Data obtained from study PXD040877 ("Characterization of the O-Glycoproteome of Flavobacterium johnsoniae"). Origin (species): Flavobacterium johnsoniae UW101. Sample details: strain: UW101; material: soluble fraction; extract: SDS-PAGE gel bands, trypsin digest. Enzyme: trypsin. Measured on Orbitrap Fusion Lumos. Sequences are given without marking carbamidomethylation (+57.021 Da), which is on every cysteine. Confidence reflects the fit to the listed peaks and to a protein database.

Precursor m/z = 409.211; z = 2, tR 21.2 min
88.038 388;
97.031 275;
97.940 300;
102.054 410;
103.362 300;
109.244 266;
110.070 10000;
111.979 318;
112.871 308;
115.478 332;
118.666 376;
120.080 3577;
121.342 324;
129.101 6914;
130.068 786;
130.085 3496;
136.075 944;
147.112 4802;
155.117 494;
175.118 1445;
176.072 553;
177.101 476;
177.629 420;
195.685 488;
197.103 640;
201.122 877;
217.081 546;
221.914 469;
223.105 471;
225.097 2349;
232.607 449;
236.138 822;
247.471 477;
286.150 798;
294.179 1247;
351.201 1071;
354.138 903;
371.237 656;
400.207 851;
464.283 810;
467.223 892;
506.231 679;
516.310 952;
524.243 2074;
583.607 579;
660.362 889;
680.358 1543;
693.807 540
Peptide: HSEIGFK [secure, 99%]
Chemical formula: C37H56N10O11
Backbone bonds with an ion: 6 of 6
Organism: Flavobacterium johnsoniae
Observed mass: 816.407 Da
Order not shown by the fragments: none
Fragment matches: 147.11: y1+, 294.18: y2+, 351.20: y3+, 464.28: y4+, 680.36: y6+, 225.10: b2+, 354.14: b3+, 467.22: b4+, 524.24: b5+, 129.10: y1-H2O+, 130.09: y1-NH3+, 506.23: b5-H2O+, 197.10: a2+, 400.21: precursor-H2O++, 217.08: int. SE, 102.05: immonium E, 110.07: immonium H, 120.08: immonium F